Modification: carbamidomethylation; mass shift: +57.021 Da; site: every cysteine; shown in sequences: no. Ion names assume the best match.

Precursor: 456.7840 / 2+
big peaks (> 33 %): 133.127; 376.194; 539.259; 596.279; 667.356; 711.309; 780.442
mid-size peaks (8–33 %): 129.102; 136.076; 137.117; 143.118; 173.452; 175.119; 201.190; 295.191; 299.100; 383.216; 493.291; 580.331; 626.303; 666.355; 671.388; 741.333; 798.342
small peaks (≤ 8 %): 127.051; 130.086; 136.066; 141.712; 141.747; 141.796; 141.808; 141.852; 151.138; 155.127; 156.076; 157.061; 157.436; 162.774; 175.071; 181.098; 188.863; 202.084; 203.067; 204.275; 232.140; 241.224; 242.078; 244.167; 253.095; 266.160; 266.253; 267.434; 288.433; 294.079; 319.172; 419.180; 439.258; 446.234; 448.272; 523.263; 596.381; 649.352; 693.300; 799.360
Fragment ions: 133.13 y1-H2O, 151.14 y1, 295.19 y3, 448.27 p-NH3 2+, 493.29 y5, 580.33 y6, 649.35 y7-H2O, 667.36 y7, 780.44 y8
Best match: K[Label:2H(4)]ISSPTGSK[Label:2H(4)]
Posterior probability: 0.99
Also possible: none
Chemical formula: C38H61[2H]8N11O14; Error: +0.8 ppm; Bonds covered: 6 of 8; Order not shown by the fragments: P5-T6, G7-S8

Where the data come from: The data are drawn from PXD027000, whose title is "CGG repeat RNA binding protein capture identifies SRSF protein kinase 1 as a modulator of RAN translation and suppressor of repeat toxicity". The analysed material came from Homo sapiens. The study captures proteins bound to CGG repeat RNA inside cells to find regulators of repeat-associated non-AUG (RAN) translation in FXTAS. HEK293T cells were SILAC-labelled, with light cells expressing a PP7-tagged AUG-nLuc control RNA, medium cells a CGG100 repeat RNA and heavy cells a GGGGCC70 repeat RNA. Tagged RNAs were pulled down via FLAG-tagged PP7 coat protein under basal conditions or after thapsigargin-induced stress, in two independent experiments. The proteins underwent trypsin digestion. Acquired on Orbitrap Fusion with HCD.